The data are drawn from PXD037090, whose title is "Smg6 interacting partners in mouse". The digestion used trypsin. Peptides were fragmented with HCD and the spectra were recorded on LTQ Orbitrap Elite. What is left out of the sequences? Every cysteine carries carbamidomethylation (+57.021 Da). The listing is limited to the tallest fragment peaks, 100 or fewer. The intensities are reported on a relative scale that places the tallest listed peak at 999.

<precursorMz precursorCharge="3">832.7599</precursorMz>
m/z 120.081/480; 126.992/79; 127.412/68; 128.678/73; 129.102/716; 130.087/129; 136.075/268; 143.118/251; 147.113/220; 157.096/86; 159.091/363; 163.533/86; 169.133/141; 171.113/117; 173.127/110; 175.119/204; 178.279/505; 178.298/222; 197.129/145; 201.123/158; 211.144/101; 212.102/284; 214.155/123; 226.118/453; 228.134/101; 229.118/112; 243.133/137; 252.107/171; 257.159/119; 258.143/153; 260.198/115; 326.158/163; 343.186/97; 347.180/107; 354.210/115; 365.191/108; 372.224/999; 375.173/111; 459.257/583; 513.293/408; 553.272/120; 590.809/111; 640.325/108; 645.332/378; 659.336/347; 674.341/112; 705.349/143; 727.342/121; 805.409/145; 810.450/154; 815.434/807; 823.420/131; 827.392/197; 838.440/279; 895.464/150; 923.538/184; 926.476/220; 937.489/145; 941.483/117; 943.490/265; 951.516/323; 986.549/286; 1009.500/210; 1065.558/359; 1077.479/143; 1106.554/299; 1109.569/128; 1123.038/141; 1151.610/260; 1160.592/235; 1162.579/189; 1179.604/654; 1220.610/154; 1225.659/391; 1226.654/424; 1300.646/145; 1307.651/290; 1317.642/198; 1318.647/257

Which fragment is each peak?
y1-H2O at 129.102; y1-NH3 at 130.087; imm. Y at 136.075; a2 at 143.118; y1 at 147.113; imm. W at 159.091; b2 at 171.113; int NP at 212.102; int PQ at 226.118; int IN at 228.134; y2-H2O at 257.159; y2-NH3 at 258.143; int WR at 343.186; y3-H2O at 354.210; y3 at 372.224; y4 at 459.257; b4 at 513.293; y5 at 645.332; y11 2+ at 659.336; y7 at 815.434; b7 at 838.440; b16 2+ at 926.476; y8 at 943.490; b8 at 951.516; b9 at 1065.558; y9 at 1106.554; a10 at 1151.610; b10-NH3 at 1162.579; b10 at 1179.604; y10 at 1220.610; y11-NH3 at 1300.646; y11 at 1317.642; y11 isotope at 1318.647

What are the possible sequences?
1. GIWRPPMINNPNYQGLWSPQK | 99%

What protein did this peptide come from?
Calmegin (Clgn, P52194), residues 370 to 390.